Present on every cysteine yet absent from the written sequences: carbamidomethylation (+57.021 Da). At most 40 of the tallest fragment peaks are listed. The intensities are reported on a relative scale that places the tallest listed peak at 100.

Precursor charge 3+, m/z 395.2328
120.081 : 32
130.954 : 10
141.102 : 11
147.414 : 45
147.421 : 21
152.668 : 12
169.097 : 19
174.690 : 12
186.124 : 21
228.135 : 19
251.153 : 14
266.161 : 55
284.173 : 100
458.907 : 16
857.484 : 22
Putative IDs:
#1 LNVEFALIHK - 0.90
Monoisotopic mass: 1182.6761 Da; Explained intensity: 56%; Bonds covered: 3 of 9; Neutral mass: 1182.677 Da
Annotation: y2 +HK = 284.173, y7 = 857.484, b2 +LN = 228.135, y2-18 = 266.161, F immonium = 120.081

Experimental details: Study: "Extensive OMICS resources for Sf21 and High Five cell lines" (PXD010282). The study's record names Spodoptera frugiperda and Trichoplusia ni. Proteins were cut into peptides with trypsin. Processing: isotope clusters collapsed and converted to charge 1; other peaks left as measured.